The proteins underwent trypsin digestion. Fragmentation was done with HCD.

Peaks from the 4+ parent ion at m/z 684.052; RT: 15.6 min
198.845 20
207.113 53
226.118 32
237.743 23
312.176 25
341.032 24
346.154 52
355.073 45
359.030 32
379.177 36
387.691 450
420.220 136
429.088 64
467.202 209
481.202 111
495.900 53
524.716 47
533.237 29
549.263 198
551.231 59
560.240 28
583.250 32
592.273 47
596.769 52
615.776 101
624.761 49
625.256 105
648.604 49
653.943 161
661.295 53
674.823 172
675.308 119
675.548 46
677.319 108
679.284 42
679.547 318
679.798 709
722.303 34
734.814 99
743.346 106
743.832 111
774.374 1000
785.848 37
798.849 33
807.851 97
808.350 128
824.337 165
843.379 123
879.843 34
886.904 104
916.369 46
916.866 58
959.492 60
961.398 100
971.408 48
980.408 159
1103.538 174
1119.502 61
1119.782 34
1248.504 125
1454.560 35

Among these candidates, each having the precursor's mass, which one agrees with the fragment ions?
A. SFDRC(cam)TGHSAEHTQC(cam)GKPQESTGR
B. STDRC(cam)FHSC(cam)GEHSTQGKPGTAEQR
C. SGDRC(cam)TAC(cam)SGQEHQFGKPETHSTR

SFDRC(cam)TGHSAEHTQC(cam)GKPQESTGR, option A. For the b and y ions, the match counts are 23 for A, 0 for B and 0 for C.

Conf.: 99%
Peak identities: a2 = 207.11 | internal-PQ = 226.12 | internal-C(cam)GK = 346.15 | y7-NH3++ = 379.18 | y7++ = 387.69 | y4 = 420.22 | b8++ = 481.20 | y13+++ = 495.90 | b9++ = 524.72 | y5 = 549.26 | b10-H2O++ = 551.23 | b10++ = 560.24 | y21++++ = 596.77 | y11-NH3++ = 615.78 | b11++ = 624.76 | b17+++ = 653.94 | y12++ = 674.82 | y6 = 677.32 | prec-H2O++++ = 679.55 | prec-NH3++++ = 679.80 | b13-H2O++ = 734.81 | y13++ = 743.35 | y7 = 774.37 | b14-H2O++ = 798.85 | b14++ = 807.85 | b14++ M+1 = 808.35 | b7 = 824.34 | y15++ = 843.38 | y16++ = 886.90 | b16++ = 916.37 | b16++ M+1 = 916.87 | y9 = 959.49 | b8 = 961.40 | b17-H2O++ = 971.41 | b17++ = 980.41 | y10 = 1119.50 | b11 = 1248.50